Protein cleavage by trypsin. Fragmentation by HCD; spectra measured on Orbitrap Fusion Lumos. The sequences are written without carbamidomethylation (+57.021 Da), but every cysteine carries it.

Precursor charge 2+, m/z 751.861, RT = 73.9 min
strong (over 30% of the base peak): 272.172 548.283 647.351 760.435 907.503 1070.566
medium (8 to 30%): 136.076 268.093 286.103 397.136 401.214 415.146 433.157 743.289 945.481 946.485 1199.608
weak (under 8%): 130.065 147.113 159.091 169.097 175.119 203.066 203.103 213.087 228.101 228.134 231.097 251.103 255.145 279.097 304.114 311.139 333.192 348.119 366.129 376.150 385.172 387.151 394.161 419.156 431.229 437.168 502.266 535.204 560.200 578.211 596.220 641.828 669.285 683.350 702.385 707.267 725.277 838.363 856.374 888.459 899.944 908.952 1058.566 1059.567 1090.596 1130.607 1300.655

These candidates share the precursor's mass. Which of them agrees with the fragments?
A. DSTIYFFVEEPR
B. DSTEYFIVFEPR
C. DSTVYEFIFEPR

Option B, DSTEYFIVFEPR.

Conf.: 0.99
Assignments:
175.119 → y1
272.172 → y2
401.214 → y3
548.283 → y4
647.351 → y5
760.435 → y6
907.503 → y7
1070.566 → y8
1199.608 → y9
1300.655 → y10
203.066 → b2
304.114 → b3
433.157 → b4
596.220 → b5
743.289 → b6
856.374 → b7
255.145 → y2-NH3
641.828 → y10-H2O^2
286.103 → b3-H2O
415.146 → b4-H2O
578.211 → b5-H2O
725.277 → b6-H2O
838.363 → b7-H2O
203.103 → int TE-CO
213.087 → int TE-H2O
231.097 → int TE
311.139 → int YF
376.150 → int TEY-H2O
394.161 → int TEY
136.076 → Y immonium